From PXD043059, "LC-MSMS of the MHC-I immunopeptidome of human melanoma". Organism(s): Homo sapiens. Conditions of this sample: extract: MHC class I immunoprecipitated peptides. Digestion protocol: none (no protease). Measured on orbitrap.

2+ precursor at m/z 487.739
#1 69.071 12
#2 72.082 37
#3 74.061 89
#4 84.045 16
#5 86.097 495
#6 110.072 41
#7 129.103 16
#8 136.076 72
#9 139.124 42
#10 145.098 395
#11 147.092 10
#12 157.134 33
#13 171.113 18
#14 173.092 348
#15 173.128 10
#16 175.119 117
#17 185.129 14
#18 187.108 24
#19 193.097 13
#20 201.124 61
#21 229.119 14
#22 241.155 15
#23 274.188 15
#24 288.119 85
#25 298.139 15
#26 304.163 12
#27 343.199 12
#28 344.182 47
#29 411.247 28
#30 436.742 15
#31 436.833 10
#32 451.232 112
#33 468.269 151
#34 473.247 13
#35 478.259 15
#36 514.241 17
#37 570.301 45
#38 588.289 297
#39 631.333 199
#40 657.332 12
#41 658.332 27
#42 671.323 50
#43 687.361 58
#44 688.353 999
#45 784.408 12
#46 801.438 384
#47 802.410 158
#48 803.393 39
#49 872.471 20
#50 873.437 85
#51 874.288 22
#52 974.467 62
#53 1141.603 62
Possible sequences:
1. TADVHFER, probability 0.99
Modified residues: none; Formula: C42H63N13O14; Calculated monoisotopic mass: 973.4617 Da; Backbone bonds with an ion: 6 of 7; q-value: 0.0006; Protein's organism: Homo sapiens
Ion assignments: 175.119 [y1], 304.163 [y2], 451.232 [y3], 588.289 [y4], 687.361 [y5], 344.182 [y5++], 173.092 [b2], 288.119 [b3], 671.323 [b6], 74.061 [a1], 145.098 [a2], 974.467 [precursor], 72.082 [imm(V)], 84.045 [imm(E-H2O)], 110.072 [imm(H)]
Likely interfering peptide: TAIGYGHVR, 2+, precursor 487.26. Ions: 274.188 [y2], 343.199 [b4], 411.247 [y3], 468.269 [y4], 631.333 [y5], 688.353 [y6], 801.438 [y7], 872.471 [y8]